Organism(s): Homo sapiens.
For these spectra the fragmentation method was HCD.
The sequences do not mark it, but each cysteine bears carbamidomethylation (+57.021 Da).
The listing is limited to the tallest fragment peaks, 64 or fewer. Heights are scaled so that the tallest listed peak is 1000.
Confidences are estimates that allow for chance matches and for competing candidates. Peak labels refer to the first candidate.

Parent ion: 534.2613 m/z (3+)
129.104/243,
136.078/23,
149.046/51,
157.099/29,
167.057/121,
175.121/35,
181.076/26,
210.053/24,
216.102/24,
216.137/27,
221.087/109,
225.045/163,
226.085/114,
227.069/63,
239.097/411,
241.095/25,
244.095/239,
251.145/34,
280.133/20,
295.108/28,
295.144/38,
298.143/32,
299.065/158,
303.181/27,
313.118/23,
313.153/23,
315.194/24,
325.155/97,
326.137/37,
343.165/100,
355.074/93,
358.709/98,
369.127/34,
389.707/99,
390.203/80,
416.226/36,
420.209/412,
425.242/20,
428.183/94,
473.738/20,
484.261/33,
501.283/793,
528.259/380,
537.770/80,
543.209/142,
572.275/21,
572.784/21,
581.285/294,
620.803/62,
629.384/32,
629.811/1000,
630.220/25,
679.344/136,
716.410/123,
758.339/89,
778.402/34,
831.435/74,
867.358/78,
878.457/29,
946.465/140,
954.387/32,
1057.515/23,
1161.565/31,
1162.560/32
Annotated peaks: y1+ = 175.121 | a2+ = 216.102 | SK internal = 216.137 | b2-H2O+ = 226.085 | b2-NH3+ = 227.069 | b2+ = 244.095 | y4++ = 251.145 | PSQ-H2O internal = 295.144 | y2+ = 303.181 | PSQ internal = 313.153 | y5++ = 315.194 | b3-H2O+ = 325.155 | b3-NH3+ = 326.137 | b3+ = 343.165 | y6++ = 358.709 | y7++ = 416.226 | y11+++ = 420.209 | PSQD internal = 428.183 | y8++ = 473.738 | y4-NH3+ = 484.261 | y4+ = 501.283 | prec-H2O+++ = 528.259 | y9++ = 537.770 | PSQDD internal = 543.209 | y10-H2O++ = 572.275 | y10++ = 581.285 | y11-H2O++ = 620.803 | y5+ = 629.384 | y11++ = 629.811 | y12++ = 679.344 | y6+ = 716.410 | y7+ = 831.435 | b8-H2O+ = 867.358 | y8+ = 946.465 | b9-H2O+ = 954.387 | y9-NH3+ = 1057.515 | y10+ = 1161.565 | y10+ M+1 = 1162.560
Best match: QDVPSQDDSKPTQR
Est. probability: 0.99
Error: +8.2 ppm
Matched intensity: 72%
Cleavages seen: 11 of 13
Taxon: Homo sapiens
Order taken from the database: Q1-D2, P11-T12